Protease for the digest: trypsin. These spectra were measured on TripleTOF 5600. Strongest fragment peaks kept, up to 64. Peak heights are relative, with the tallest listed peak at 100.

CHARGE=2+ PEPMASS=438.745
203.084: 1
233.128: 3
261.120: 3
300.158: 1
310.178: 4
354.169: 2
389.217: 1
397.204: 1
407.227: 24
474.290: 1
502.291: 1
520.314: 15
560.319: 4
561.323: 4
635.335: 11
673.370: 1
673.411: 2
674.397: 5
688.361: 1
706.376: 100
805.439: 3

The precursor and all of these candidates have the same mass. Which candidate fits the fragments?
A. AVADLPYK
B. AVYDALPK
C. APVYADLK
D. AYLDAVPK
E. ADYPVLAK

Candidate A, AVADLPYK.

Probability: 99%
Peak identities: 310.178 y2, 407.227 y3, 520.314 y4, 635.335 y5, 706.376 y6, 805.439 y7, 389.217 y3-H2O, 688.361 y6-H2O, 233.128 PY-CO internal, 261.120 PY internal, 397.204 ADLP internal